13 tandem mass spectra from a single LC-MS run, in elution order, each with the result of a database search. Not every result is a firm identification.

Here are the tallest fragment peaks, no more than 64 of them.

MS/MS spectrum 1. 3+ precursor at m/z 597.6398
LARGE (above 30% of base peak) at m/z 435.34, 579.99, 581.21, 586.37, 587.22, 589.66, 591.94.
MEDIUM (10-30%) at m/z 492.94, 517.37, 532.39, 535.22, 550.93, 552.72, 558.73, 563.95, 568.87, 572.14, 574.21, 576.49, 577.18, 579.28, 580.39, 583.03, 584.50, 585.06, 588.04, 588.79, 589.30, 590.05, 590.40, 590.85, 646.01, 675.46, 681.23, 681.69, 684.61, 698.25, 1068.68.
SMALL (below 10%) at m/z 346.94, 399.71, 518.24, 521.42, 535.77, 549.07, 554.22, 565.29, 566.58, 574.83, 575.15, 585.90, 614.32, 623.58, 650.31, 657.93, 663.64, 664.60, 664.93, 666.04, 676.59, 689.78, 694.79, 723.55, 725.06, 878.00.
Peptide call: unassigned
Neutral mass: 1789.898 Da

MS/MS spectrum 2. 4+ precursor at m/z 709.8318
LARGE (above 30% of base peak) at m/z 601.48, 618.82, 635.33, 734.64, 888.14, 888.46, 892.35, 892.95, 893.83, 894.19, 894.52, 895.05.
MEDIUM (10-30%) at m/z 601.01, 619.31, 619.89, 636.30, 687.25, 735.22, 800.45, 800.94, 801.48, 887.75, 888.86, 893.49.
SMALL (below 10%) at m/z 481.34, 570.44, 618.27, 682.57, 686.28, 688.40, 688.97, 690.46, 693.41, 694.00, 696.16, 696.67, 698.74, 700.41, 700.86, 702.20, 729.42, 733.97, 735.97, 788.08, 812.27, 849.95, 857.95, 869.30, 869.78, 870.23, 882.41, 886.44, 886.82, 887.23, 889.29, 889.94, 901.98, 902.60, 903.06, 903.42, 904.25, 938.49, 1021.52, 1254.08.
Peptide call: (+304.21)-NQREEC(+57.02)DC(+57.02)GSLK(+304.21)DC(+57.02)ANDR with an M+1 precursor
Probability: 0.60
Not ruled out: something unlisted, probability 0.40
Neutral mass: 2835.298 Da (M+1 peak)
Marked peaks:
635.33 → y5
800.45 → y11 2+
857.95 → y12 2+
618.82 → b7 2+
696.16 → b12 3+
734.64 → b13 3+
888.14 → b17 3+
618.27 → y5-NH3
636.30 → y5 iso1

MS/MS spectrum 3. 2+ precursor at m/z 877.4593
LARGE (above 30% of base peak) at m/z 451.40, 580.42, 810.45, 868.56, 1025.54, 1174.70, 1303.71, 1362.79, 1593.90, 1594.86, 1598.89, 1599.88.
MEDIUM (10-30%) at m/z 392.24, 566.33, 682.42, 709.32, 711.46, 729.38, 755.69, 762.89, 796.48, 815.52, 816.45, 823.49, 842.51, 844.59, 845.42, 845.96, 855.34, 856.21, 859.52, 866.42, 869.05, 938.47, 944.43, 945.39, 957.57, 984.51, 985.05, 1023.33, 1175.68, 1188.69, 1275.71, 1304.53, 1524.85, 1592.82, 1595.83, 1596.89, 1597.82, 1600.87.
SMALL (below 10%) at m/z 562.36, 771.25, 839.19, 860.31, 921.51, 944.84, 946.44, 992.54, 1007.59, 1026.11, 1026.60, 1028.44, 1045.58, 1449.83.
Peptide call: (+304.21)-SSSYSQTEEK(+304.21)
Probability: 0.99
Modifications: a TMTpro tag on the N-terminus and a TMTpro tag on K10
Matched intensity: 41%
Neutral mass: 1752.904 Da
Termini: one end was not made by the enzyme
Marked peaks:
580.42 → y2
709.32 → y3
810.45 → y4
938.47 → y5
1025.54 → y6
1188.69 → y7
1275.71 → y8
1362.79 → y9
392.24 → b1
566.33 → b3
729.38 → b4
816.45 → b5
944.43 → b6
1045.58 → b7
1174.70 → b8
1303.71 → b9
562.36 → y2-H2O
921.51 → y5-NH3
1007.59 → y6-H2O
711.46 → b4-H2O
451.40 → y1 or a2
868.56 → precursor-H2O 2+
1175.68 → b8 iso1
1304.53 → b9 iso1

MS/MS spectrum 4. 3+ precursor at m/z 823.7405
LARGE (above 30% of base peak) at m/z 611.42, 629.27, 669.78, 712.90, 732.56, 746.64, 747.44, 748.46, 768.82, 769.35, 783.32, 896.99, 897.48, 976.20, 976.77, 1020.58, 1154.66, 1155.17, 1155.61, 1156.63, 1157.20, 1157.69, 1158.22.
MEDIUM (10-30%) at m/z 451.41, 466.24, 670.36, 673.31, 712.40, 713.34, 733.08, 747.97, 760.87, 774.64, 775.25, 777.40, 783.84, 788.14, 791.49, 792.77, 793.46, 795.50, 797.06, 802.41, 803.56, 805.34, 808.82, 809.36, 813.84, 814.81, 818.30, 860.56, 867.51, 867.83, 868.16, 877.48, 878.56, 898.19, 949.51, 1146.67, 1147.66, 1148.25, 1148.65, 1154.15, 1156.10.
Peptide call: (+304.21)-QNTETAAQC(+57.02)NAVEHC(+57.02)K(+304.21)
Probability: 0.90
Modifications: a TMTpro tag on the N-terminus, carbamidomethylation on C9, carbamidomethylation on C15 and a TMTpro tag on K16
Matched intensity: 12%
Neutral mass: 2468.200 Da
Termini: one end was not made by the enzyme
Marked peaks:
451.41 → y1
611.42 → y2
748.46 → y3
877.48 → y4
760.87 → y10 2+
777.40 → b4
949.51 → b6
1020.58 → b7
1148.65 → b8
860.56 → b5-H2O or y4-NH3

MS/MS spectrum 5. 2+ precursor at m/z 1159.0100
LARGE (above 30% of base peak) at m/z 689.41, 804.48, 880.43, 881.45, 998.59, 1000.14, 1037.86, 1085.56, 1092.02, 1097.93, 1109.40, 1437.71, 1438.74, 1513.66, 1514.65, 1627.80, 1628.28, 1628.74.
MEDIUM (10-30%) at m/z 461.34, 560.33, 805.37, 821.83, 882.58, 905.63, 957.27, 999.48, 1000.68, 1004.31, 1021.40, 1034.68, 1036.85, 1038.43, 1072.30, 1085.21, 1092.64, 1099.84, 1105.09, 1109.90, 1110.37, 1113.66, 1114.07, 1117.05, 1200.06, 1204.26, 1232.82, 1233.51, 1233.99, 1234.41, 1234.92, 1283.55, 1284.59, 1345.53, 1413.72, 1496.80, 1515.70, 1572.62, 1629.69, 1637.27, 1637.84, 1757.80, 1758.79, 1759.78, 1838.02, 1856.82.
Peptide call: (+304.21)-GVVEDTEQC(+57.02)DC(+57.02)GSLC(+57.02)QR
Probability: 0.90
Modifications: a TMTpro tag on the N-terminus, carbamidomethylation on C9, carbamidomethylation on C11 and carbamidomethylation on C15
Matched intensity: 46%
Neutral mass: 2316.005 Da
Termini: one end was not made by the enzyme
Marked peaks:
880.43 → y7
1283.55 → y10
1513.66 → y12
1628.74 → y13
1757.80 → y14
1856.82 → y15
461.34 → b2
560.33 → b3
689.41 → b4
804.48 → b5
905.63 → b6
1034.68 → b7
1437.71 → b10
1637.84 → b12-NH3
805.37 → b5 iso1
881.45 → y7 iso1
1438.74 → b10 iso1
1514.65 → y12 iso1
1629.69 → y13 iso1
1758.79 → y14 iso1

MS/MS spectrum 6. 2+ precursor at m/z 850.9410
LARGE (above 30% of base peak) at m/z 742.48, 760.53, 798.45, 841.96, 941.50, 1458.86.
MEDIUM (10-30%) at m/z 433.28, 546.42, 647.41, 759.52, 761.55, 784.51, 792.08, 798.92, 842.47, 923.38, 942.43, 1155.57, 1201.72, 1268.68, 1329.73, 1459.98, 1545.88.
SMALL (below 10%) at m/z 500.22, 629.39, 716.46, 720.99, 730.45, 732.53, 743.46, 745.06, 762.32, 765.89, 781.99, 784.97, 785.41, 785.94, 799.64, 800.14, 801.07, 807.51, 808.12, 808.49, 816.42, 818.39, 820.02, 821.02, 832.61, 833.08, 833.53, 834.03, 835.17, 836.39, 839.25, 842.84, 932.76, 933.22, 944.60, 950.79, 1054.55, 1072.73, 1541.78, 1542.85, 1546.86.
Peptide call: (+304.21)-QITIPSQEQEHS
Probability: 0.99
Modifications: a TMTpro tag on the N-terminus
Matched intensity: 64%
Neutral mass: 1699.867 Da
Termini: one end was not made by the enzyme
Marked peaks:
500.22 → y4
941.50 → y8
1054.55 → y9
1155.57 → y10
1268.68 → y11
433.28 → b1
546.42 → b2
647.41 → b3
760.53 → b4
944.60 → b6
1072.73 → b7
1201.72 → b8
1329.73 → b9
1458.86 → b10
798.45 → b11 2+
923.38 → y8-H2O
742.48 → b4-H2O
732.53 → a4
841.96 → precursor-H2O 2+
761.55 → b4 iso1
942.43 → y8 iso1
1459.98 → b10 iso1

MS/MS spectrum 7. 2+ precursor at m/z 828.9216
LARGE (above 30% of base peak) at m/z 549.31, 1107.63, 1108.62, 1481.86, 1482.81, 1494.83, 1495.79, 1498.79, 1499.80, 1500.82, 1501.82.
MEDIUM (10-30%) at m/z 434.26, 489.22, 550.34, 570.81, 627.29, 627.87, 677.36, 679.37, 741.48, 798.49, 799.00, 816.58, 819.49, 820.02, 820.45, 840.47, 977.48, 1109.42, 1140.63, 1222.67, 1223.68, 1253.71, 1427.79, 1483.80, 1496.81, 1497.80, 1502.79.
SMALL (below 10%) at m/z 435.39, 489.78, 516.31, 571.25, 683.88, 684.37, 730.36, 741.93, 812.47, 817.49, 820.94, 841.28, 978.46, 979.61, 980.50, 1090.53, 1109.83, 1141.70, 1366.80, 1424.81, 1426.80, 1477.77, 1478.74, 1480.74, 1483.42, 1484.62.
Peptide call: (+304.21)-EDQYHYLLDR with an M+1 precursor
Probability: 0.99
Modifications: a TMTpro tag on the N-terminus
Matched intensity: 49%
Neutral mass: 1655.829 Da (M+1 peak)
Marked peaks:
516.31 → y4
679.37 → y5
816.58 → y6
979.61 → y7
1107.63 → y8
1222.67 → y9
434.26 → b1
549.31 → b2
677.36 → b3
840.47 → b4
977.48 → b5
1140.63 → b6
570.81 → b6 2+
1253.71 → b7
1366.80 → b8
683.88 → b8 2+
1481.86 → b9
741.48 → b9 2+
798.49 → y6-H2O
1090.53 → y8-NH3
812.47 → a4
819.49 → precursor-H2O 2+
435.39 → b1 iso1
550.34 → b2 iso1
817.49 → y6 iso1
841.28 → b4 iso1
978.46 → b5 iso1
1108.62 → y8 iso1
1141.70 → b6 iso1
1223.68 → y9 iso1

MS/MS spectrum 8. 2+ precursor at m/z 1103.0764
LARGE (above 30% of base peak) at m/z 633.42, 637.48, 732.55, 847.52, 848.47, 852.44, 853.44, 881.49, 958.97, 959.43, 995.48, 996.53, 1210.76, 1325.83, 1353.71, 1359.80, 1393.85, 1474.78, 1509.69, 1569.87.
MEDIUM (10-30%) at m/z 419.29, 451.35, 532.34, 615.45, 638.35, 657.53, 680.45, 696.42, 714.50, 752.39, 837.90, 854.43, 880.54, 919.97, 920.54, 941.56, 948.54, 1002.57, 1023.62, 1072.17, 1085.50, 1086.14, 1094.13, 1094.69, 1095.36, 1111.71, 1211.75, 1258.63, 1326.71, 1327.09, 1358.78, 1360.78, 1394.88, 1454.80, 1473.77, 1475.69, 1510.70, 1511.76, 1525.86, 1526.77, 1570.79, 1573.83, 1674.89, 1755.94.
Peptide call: (+304.21)-NLTVDTYVNEN(+0.98)GEK(+304.21)
Probability: 0.70
Not ruled out: (+304.21)-NLTVDTYVN(+0.98)ENGEK(+304.21), probability 0.30
Localization is not certain.
Neutral mass: 2204.138 Da
Marked peaks (first sequence):
451.35 → y1
637.48 → y3
752.39 → y4
881.49 → y5
995.48 → y6
1358.78 → y9
1473.77 → y10
419.29 → b1
532.34 → b2
633.42 → b3
732.55 → b4
847.52 → b5
948.54 → b6
1111.71 → b7
1210.76 → b8
615.45 → b3-H2O
714.50 → b4-H2O
920.54 → a6
1094.13 → precursor-H2O 2+
638.35 → y3 iso1
848.47 → b5 iso1
1211.75 → b8 iso1

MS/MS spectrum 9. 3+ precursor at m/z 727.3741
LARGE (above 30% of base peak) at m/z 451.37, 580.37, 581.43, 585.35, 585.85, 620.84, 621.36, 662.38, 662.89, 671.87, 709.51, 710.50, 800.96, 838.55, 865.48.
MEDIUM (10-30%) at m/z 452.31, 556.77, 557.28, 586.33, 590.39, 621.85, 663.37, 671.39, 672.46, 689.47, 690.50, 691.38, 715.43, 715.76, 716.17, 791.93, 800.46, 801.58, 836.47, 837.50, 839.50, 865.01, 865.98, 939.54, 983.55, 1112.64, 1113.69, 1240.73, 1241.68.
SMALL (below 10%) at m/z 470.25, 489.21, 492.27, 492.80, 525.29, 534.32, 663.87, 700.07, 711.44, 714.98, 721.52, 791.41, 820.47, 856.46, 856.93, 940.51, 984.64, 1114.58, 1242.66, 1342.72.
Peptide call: (+304.21)-GDIVM(+15.99)FEGATEEEK(+304.21) with an M+1 precursor
Probability: 0.99
Modifications: a TMTpro tag on the N-terminus, oxidation on M5 and a TMTpro tag on K14
Matched intensity: 58%
Neutral mass: 2179.100 Da (M+1 peak)
Marked peaks:
451.37 → y1
580.37 → y2
709.51 → y3
838.55 → y4
939.54 → y5
470.25 → y5 2+
534.32 → y7 2+
590.39 → b3
689.47 → b4
836.47 → b5
983.55 → b6
492.27 → b6 2+
1112.64 → b7
556.77 → b7 2+
585.35 → b8 2+
1240.73 → b9
620.84 → b9 2+
800.46 → b12 2+
865.01 → b13 2+
820.47 → y4-H2O
662.38 → b10-H2O 2+
791.41 → b12-H2O 2+
671.39 → b10 2+ or b4-H2O
452.31 → y1 iso1
581.43 → y2 iso1
690.50 → b4 iso1
710.50 → y3 iso1
837.50 → b5 iso1
839.50 → y4 iso1
940.51 → y5 iso1
1113.69 → b7 iso1

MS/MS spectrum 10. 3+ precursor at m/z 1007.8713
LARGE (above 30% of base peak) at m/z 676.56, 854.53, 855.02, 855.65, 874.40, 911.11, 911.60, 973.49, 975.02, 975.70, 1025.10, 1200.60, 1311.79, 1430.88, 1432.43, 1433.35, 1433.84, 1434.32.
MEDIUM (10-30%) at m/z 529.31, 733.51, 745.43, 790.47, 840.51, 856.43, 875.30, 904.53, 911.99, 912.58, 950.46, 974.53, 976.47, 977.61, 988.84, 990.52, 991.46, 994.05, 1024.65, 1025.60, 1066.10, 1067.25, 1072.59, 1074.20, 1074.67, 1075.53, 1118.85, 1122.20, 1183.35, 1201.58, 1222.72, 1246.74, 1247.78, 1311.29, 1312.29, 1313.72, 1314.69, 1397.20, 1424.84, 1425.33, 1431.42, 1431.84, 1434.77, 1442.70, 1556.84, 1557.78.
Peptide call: (+304.21)-QVEK(+304.21)EEINEIQVVSEEEPQR with an M+1 precursor
Probability: 0.35
Not ruled out: (+304.21)-QVEK(+304.21)EEIN(+0.98)EIQVVSEEEPQR, probability 0.30; (+304.21)-Q(+0.98)VEK(+304.21)EEINEIQVVSEEEPQR, probability 0.15; something unlisted, probability 0.20
Neutral mass: 3020.592 Da (M+1 peak)
Marked peaks (first sequence):
529.31 → y4
874.40 → y7
973.49 → y8
1072.59 → y9
1200.60 → y10
1313.72 → y11
1442.70 → y12
1556.84 → y13
1222.72 → b5
676.56 → b6 2+
854.53 → b9 2+
911.11 → b10 2+
975.02 → b11 2+
1024.65 → b12 2+
1074.20 → b13 2+
1246.74 → b16 2+
1311.29 → b17 2+
875.30 → y7 iso1
974.53 → y8 iso1
1201.58 → y10 iso1
1314.69 → y11 iso1
1557.78 → y13 iso1

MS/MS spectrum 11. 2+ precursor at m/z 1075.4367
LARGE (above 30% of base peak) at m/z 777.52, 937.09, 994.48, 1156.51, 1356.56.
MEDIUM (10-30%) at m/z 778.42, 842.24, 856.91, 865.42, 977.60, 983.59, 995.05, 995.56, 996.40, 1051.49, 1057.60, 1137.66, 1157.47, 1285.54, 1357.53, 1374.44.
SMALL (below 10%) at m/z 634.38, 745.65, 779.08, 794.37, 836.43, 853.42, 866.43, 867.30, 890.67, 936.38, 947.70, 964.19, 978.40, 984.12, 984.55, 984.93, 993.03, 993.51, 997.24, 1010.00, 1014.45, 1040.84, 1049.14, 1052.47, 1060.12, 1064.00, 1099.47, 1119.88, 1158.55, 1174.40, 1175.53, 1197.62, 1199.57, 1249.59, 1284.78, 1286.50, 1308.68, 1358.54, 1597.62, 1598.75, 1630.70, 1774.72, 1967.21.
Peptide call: (+304.21)-AGSNC(+57.02)AEGPC(+57.02)C(+57.02)ENC(+57.02)LF
Probability: 0.99
Modifications: a TMTpro tag on the N-terminus, carbamidomethylation on C5, carbamidomethylation on C10, carbamidomethylation on C11 and carbamidomethylation on C14
Matched intensity: 54%
Neutral mass: 2148.859 Da
Termini: one end was not made by the enzyme
Marked peaks:
842.24 → y6
1099.47 → y8
1156.51 → y9
1285.54 → y10
1356.56 → y11
1630.70 → y13
1774.72 → y15
634.38 → b4
794.37 → b5
865.42 → b6
994.48 → b7
1051.49 → b8
1308.68 → b10
1597.62 → b12
777.52 → b5-NH3
977.60 → b7-NH3
778.42 → b5-NH3 iso1
866.43 → b6 iso1
1052.47 → b8 iso1
1157.47 → y9 iso1
1286.50 → y10 iso1
1357.53 → y11 iso1
1598.75 → b12 iso1

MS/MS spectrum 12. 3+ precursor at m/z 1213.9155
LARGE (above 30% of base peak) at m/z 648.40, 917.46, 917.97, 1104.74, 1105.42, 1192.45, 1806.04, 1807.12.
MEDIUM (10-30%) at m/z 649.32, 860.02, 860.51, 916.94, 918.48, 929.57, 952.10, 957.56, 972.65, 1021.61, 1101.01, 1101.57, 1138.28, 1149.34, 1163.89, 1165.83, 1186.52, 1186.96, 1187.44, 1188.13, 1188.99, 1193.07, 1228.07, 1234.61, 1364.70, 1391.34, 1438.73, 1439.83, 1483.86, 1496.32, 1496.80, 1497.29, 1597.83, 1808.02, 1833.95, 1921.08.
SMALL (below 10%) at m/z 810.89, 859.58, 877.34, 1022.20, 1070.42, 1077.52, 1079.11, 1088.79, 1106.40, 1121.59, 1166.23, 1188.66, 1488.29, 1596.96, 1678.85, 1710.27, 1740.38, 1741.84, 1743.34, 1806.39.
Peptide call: (+304.21)-EVDPLVYNMSHEDPGNVSYSEIGGLSEQIR with an M+1 precursor
Probability: 0.50
Not ruled out: (+304.21)-EVDPLVYNMSHEDPGN(+0.98)VSYSEIGGLSEQIR, probability 0.25; something unlisted, probability 0.25
Either deamidation, or the instrument picked a heavier isotope.
Neutral mass: 3638.725 Da (M+1 peak)
Marked peaks (first sequence):
859.58 → y8
972.65 → y9
1101.57 → y10
1438.73 → y13
1806.04 → y17
1921.08 → y18
1391.34 → y25 2+
1496.32 → y27 2+
648.40 → b3
957.56 → b6
1234.61 → b8
860.02 → b12 2+
1833.95 → b13
917.46 → b13 2+
1101.01 → b17 2+
952.10 → y18-H2O 2+
929.57 → a6
649.32 → b3 iso1
1439.83 → y13 iso1

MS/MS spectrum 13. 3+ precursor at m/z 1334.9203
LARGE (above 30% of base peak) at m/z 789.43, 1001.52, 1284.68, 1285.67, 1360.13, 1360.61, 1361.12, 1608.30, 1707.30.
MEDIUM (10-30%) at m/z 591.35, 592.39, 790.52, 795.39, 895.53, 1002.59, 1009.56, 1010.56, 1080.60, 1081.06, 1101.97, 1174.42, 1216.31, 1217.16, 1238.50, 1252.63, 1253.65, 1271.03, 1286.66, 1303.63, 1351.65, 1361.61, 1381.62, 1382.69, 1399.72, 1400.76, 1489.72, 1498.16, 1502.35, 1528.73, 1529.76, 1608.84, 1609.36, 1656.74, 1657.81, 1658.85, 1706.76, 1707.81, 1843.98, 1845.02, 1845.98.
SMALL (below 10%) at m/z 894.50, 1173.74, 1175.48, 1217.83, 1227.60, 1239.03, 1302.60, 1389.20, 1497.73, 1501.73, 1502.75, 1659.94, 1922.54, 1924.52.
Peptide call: (+304.21)-NGDGFVDQDEYIADMFSHEEN(+0.98)GPEPDWVLSER
Probability: 0.90
Modifications: a TMTpro tag on the N-terminus and deamidation on N21
Matched intensity: 48%
Neutral mass: 4001.739 Da
Marked peaks:
789.43 → y6
1001.52 → y8
1227.60 → y10
1284.68 → y11
1399.72 → y12
1528.73 → y13
1080.60 → y18 2+
1497.73 → y25 2+
1706.76 → y29 2+
591.35 → b3
795.39 → b5
894.50 → b6
1009.56 → b7
1252.63 → b9
1381.62 → b10
1843.98 → b14
1238.50 → b19 2+
1360.13 → b21 2+
1501.73 → b24 2+
1173.74 → y20 2+ or b18 2+
1302.60 → b20 2+ or y22-H2O 2+
1657.81 → y14 or b12
790.52 → y6 iso1
1002.59 → y8 iso1
1285.67 → y11 iso1
1400.76 → y12 iso1
1845.02 → b14 iso1

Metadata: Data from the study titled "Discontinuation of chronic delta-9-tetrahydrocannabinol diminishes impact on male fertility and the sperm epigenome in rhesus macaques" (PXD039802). The sample was sourced from Macaca mulatta. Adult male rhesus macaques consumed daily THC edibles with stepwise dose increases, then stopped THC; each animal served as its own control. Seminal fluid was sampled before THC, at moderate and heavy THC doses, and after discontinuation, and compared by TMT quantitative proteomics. Experimental condition: run type: fraction series; material: seminal fluid; mixed conditions: pre-THC, moderate THC, heavy THC and post-discontinuation samples plus pooled reference. The protease used was trypsin. MS/MS acquired on Orbitrap Fusion. Fragment masses are of low resolution, good to about 0.5 m/z.